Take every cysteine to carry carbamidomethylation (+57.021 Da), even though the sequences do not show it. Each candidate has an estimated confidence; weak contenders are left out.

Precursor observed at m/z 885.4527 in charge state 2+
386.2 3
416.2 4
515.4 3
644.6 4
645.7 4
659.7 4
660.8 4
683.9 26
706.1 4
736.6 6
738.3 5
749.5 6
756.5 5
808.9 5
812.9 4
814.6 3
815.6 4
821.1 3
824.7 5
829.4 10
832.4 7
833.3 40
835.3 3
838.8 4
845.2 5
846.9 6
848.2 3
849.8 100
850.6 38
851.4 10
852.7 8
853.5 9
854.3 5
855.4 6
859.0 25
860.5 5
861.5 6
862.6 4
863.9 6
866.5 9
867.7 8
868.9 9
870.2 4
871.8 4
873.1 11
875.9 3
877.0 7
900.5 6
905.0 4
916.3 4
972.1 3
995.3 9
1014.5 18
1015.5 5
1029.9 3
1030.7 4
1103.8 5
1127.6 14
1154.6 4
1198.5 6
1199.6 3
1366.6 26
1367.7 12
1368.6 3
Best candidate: AGGSMPAALNAANEVAVAR, firm, 99%
Modified residues: none
Matched intensity: 41%
Source protein: 1-deoxy-D-xylulose 5-phosphate reductoisomerase (dxr, A0AAC9W466)
Protein's organism: Eubacterium limosum
Order not shown by the fragments: G2-S4, P6-A8, A12-E14, A16-R19
Annotation:
ion	m/z
b_5-H2O	386.2
y_4	416.2
y_5	515.4
y_14^2+	683.9
b_9-H2O	738.3
y_15^2+	749.5
b_9	756.5
y_8	829.4
y_18^2+	849.8
y_9	900.5
y_10	1014.5
y_10 iso1	1015.5
y_11	1127.6
y_14	1366.6
y_14 iso1	1367.7

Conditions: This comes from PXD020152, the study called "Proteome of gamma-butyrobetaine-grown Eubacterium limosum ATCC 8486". This sample is of Eubacterium limosum origin. Experimental condition: strain: ATCC 8486; genome: CP019962.1; material: cells; treatment: gamma-butyrobetaine as growth substrate; dose: 50 mM; medium: defined anaerobic low salt medium. The proteins were cleaved with trypsin. Data acquired on Orbitrap Fusion. Low-resolution MS/MS; allow 0.5 m/z on fragment masses.